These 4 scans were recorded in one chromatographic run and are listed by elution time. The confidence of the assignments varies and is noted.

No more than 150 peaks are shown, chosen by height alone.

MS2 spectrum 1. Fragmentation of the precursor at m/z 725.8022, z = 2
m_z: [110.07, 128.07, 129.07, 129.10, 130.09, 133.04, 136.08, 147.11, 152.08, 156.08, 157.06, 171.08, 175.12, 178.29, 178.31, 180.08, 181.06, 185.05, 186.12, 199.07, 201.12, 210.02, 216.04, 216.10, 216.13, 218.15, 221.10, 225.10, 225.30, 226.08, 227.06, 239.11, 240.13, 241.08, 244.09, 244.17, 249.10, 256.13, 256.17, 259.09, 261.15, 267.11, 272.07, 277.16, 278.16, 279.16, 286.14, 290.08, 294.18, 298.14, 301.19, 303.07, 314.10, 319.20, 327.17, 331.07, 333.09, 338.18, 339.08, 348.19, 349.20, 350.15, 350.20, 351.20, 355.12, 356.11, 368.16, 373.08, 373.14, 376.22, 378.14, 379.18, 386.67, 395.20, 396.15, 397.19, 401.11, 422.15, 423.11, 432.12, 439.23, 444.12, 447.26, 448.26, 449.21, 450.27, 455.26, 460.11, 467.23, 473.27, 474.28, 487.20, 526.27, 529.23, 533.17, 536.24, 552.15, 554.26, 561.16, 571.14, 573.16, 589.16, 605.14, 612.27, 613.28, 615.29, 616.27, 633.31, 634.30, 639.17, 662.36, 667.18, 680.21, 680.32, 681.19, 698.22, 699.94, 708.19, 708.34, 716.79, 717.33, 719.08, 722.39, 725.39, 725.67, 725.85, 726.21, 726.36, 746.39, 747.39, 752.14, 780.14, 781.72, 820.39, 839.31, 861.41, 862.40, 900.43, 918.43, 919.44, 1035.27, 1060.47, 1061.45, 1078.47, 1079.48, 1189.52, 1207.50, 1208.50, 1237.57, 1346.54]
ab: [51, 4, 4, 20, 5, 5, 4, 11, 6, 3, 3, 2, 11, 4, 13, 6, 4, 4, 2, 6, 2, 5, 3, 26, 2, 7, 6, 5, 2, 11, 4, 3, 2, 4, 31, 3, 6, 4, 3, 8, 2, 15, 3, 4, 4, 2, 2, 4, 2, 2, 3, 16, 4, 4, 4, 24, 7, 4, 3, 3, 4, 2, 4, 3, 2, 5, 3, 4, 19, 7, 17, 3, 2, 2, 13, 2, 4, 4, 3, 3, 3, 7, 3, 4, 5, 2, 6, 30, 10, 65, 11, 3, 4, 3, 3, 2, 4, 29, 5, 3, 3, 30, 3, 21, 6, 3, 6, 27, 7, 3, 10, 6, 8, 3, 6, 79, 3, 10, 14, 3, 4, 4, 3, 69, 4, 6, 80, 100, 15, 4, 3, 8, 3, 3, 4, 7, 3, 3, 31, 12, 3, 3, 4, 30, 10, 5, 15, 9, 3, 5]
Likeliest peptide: NEEC(cam)GDIC(cam)PGTAK
Estimated probability: 0.99
Runners-up: n/a
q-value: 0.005
Matched peaks:
m/z 473.27: y5
m/z 244.09: b2
m/z 918.43: y9
m/z 1078.47: y10
m/z 633.31: y6
m/z 216.10: a2
m/z 129.10: y1-H2O
m/z 373.14: b3
m/z 1207.50: y11
m/z 746.39: y7
m/z 919.44: y9 iso1
m/z 147.11: y1
m/z 474.28: y5 iso1
m/z 226.08: b2-H2O
m/z 1079.48: y10 iso1
m/z 1208.50: y11 iso1
m/z 861.41: y8
m/z 634.30: y6 iso1
m/z 218.15: y2
m/z 376.22: y4
m/z 333.09: int C(cam)GD
m/z 455.26: y5-H2O
m/z 616.27: y6-NH3
m/z 356.11: b3-NH3
m/z 133.04: imm C(cam)
m/z 130.09: y1-NH3
m/z 256.13: int PGT
m/z 227.06: b2-NH3
m/z 747.39: y7 iso1
m/z 327.17: int PGTA
m/z 1061.45: y10-NH3
m/z 319.20: y3
m/z 301.19: y3-H2O
m/z 573.16: b5-NH3
m/z 900.43: y9-H2O
m/z 615.29: y6-H2O
m/z 716.79: parent-H2O(2+)
m/z 1060.47: y10-H2O
m/z 533.17: b4
m/z 286.14: int GDI
m/z 201.12: y2-NH3

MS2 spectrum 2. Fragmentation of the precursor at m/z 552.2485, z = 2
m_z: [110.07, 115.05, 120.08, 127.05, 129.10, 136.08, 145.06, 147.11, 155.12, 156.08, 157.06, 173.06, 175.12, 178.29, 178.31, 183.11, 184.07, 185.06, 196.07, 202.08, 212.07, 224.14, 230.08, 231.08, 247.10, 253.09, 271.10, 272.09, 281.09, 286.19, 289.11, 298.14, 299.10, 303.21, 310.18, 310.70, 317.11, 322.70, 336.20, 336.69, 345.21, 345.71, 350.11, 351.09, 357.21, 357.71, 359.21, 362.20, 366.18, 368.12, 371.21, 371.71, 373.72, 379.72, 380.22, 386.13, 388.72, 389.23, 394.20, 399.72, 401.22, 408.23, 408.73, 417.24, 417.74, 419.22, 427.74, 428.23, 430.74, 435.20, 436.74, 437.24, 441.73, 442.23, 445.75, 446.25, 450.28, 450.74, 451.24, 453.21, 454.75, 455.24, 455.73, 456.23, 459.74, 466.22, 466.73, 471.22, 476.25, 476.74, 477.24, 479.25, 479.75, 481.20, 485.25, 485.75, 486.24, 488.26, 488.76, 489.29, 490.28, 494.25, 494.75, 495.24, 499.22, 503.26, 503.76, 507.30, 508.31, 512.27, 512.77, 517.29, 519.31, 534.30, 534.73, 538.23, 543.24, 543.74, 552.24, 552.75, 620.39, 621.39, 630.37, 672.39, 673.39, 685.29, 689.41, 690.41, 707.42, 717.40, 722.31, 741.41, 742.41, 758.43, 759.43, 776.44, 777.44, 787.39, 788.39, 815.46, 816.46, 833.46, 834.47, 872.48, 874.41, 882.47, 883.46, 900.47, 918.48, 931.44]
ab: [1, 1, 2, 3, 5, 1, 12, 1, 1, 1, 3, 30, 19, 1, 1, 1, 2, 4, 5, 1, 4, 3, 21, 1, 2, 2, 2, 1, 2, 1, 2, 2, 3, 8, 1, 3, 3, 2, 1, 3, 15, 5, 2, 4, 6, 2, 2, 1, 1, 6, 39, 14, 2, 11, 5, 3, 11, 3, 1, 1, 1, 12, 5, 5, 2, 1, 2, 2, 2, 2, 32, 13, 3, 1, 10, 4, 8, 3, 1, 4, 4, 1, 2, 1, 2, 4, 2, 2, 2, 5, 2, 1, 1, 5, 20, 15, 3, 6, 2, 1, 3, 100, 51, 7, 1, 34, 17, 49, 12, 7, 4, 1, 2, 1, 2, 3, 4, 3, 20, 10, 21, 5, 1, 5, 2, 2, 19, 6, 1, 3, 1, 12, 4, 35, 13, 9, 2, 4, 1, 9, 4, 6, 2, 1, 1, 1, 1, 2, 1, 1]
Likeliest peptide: DGGSS(ph)LGFKR
Estimated probability: 0.99
Runners-up: n/a
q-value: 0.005
Matched peaks:
m/z 507.30: y4
m/z 503.26: parent-H3PO4(2+)
m/z 173.06: b2
m/z 230.08: b3
m/z 620.39: y5
m/z 689.41: y6-H3PO4
m/z 175.12: y1
m/z 503.76: parent-H3PO4(2+) iso1
m/z 345.21: y6-H3PO4(2+)
m/z 145.06: a2
m/z 508.31: y4 iso1
m/z 388.72: y7-H3PO4(2+)
m/z 445.75: y9-H3PO4(2+)
m/z 776.44: y7-H3PO4
m/z 450.28: y3
m/z 303.21: y2
m/z 690.41: y6-H3PO4 iso1
m/z 833.46: y8-H3PO4
m/z 368.12: int SS(ph)L
m/z 621.39: y5 iso1
m/z 345.71: y6-H3PO4(2+) iso1
m/z 417.24: y8-H3PO4(2+)
m/z 212.07: b3-H2O
m/z 466.22: y8(2+)
m/z 446.25: y9-H3PO4(2+) iso1
m/z 787.39: y6
m/z 543.24: parent-H2O(2+)
m/z 317.11: b4
m/z 389.23: y7-H3PO4(2+) iso1
m/z 299.10: b4-H2O
m/z 386.13: b5-H3PO4
m/z 490.28: y4-NH3
m/z 310.70: y5(2+)
m/z 543.74: parent-H2O(2+) iso1
m/z 777.44: y7-H3PO4 iso1
m/z 417.74: y8-H3PO4(2+) iso1
m/z 253.09: int S(ph)L-CO
m/z 289.11: a4
m/z 466.73: y8(2+) iso1
m/z 120.08: imm F
m/z 281.09: int S(ph)L
m/z 834.47: y8-H3PO4 iso1
m/z 231.08: b3 iso1
m/z 115.05: int GG
m/z 202.08: a3
m/z 499.22: b6-H3PO4
m/z 286.19: y2-NH3
m/z 788.39: y6 iso1
m/z 931.44: y8
m/z 489.29: y4-H2O
m/z 394.20: y6(2+)

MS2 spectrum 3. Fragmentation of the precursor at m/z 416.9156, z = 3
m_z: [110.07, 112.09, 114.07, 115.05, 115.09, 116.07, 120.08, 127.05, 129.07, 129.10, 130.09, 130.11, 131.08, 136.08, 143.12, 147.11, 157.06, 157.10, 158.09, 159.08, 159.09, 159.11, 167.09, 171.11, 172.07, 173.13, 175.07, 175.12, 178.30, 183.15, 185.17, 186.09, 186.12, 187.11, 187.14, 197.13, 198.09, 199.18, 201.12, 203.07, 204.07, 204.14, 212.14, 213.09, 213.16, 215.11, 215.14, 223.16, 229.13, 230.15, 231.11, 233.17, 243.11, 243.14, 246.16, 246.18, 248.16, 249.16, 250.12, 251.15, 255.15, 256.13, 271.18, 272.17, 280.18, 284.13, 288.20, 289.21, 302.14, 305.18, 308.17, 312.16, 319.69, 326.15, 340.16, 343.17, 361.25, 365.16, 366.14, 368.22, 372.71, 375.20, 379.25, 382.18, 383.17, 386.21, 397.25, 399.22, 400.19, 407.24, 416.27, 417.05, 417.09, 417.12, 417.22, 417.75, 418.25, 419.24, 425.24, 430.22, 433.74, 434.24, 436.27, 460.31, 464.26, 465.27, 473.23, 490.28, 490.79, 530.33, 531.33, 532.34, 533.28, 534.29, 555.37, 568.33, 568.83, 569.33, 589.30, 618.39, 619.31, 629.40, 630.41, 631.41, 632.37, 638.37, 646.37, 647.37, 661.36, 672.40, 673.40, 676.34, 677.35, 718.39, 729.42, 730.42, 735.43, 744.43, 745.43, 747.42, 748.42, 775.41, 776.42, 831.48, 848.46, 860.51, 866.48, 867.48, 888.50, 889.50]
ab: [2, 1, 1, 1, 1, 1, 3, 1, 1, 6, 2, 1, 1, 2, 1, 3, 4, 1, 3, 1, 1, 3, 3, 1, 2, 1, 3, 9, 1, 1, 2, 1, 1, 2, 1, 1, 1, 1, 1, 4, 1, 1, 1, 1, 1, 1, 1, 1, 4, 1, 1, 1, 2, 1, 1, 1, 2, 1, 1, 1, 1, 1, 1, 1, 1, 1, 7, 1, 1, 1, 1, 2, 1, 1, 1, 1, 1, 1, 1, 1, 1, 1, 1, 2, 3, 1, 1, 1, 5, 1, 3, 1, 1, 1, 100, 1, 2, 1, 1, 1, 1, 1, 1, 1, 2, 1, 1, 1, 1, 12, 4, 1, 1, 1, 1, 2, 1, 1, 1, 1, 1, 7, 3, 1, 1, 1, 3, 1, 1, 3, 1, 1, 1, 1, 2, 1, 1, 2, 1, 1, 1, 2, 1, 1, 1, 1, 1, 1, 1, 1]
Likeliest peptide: LGVLHPD(cam)VITK
Estimated probability: 0.70
Runners-up: LGVLH(cam)PDVITK, 0.05
Positional isomers that this scan does not fully resolve.
Matched peaks (top candidate):
m/z 129.10: y1-H2O
m/z 147.11: y1
m/z 248.16: y2
m/z 110.07: imm H
m/z 130.09: y1-NH3
m/z 568.33: y10(2+)
m/z 729.42: y6
m/z 433.74: y7(2+)
m/z 888.50: b8
m/z 568.83: y10(2+) iso1
m/z 308.17: y5-NH3(2+)
m/z 143.12: a2
m/z 230.15: y2-H2O
m/z 632.37: y5
m/z 490.28: y8(2+)
m/z 171.11: b2
m/z 889.50: b8 iso1
m/z 866.48: y7
m/z 434.24: y7(2+) iso1
m/z 730.42: y6 iso1
m/z 116.07: y2-NH3(2+)
m/z 460.31: y4
m/z 569.33: y10(2+) iso2
m/z 249.16: y2 iso1
m/z 386.21: b7-H2O(2+)
m/z 361.25: y3
m/z 848.46: y7-H2O
m/z 130.11: y1-H2O iso1
m/z 867.48: y7 iso1
m/z 490.79: y8(2+) iso1

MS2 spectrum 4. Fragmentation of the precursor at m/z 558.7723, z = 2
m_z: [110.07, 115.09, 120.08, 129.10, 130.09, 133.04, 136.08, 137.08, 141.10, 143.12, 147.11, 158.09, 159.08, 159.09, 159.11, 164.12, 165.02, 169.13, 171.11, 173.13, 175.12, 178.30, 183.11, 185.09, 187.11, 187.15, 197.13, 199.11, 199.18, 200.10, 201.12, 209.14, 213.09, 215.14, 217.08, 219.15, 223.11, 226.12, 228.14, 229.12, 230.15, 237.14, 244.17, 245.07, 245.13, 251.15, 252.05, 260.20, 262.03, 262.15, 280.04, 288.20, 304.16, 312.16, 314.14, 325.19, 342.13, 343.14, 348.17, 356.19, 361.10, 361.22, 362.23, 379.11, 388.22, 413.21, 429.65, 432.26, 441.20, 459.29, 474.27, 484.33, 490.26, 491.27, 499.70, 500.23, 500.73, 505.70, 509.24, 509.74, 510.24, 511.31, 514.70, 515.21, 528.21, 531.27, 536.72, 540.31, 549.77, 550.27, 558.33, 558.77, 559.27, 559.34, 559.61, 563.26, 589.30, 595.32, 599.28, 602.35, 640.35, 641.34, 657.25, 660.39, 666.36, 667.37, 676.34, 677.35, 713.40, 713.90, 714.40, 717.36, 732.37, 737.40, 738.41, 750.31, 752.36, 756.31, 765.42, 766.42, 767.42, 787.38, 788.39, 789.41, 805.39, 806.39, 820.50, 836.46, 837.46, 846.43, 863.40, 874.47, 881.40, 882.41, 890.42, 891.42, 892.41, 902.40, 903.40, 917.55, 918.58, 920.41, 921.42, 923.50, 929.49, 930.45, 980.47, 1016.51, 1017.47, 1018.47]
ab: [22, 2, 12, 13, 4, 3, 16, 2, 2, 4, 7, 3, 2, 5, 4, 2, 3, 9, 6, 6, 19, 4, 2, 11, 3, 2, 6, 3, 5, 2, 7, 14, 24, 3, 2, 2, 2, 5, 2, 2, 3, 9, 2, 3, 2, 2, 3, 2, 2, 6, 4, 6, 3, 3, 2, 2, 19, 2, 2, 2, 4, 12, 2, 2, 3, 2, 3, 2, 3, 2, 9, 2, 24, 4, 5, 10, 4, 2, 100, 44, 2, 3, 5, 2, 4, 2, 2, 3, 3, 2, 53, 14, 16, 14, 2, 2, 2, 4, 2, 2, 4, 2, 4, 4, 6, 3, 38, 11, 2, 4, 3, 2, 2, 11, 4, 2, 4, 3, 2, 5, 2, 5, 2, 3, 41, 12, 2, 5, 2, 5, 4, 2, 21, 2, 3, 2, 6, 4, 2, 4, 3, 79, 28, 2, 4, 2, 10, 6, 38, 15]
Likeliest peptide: VPDEWEVSR
Estimated probability: 0.99
Runners-up: n/a
Matched peaks:
m/z 509.24: y8(2+)
m/z 920.41: y7
m/z 509.74: y8(2+) iso1
m/z 805.39: y6
m/z 1017.47: y8
m/z 676.34: y5
m/z 921.42: y7 iso1
m/z 213.09: int PD
m/z 490.26: y4
m/z 175.12: y1
m/z 342.13: int PDE
m/z 1018.47: y8 iso1
m/z 558.77: parent(2+)
m/z 806.39: y6 iso1
m/z 361.22: y3
m/z 677.35: y5 iso1
m/z 185.09: int PD-CO
m/z 500.23: y8-H2O(2+)
m/z 169.13: a2
m/z 201.12: int EV-CO
m/z 197.13: b2
m/z 262.15: y2
m/z 787.38: y6-H2O
m/z 159.09: imm W
m/z 500.73: y8-H2O(2+) iso1
m/z 159.11: int VS-CO
m/z 528.21: int PDEW
m/z 657.25: int PDEWE
m/z 902.40: y7-H2O
m/z 187.11: int VS
m/z 441.20: b4
m/z 312.16: b3
m/z 158.09: y1-NH3
m/z 549.77: parent-H2O(2+)
m/z 550.27: parent-H2O(2+) iso1
m/z 229.12: int EV
m/z 903.40: y7-H2O iso1
m/z 788.39: y6-H2O iso1
m/z 510.24: y8(2+) iso2
m/z 245.13: y2-NH3
m/z 413.21: a4
m/z 362.23: y3 iso1

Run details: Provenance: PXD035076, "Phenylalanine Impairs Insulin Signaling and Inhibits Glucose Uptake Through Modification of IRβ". The analysed material came from Homo sapiens. Recorded for this sample: strain: HepG2; material: cells; genotype: ectopic expression of FLAG-tagged insulin receptor; extract: anti-FLAG immunoprecipitation of insulin receptor, on-bead trypsin digest. Protein digestion was performed with trypsin. Note that the data were acquired on Orbitrap Fusion Lumos with HCD fragmentation.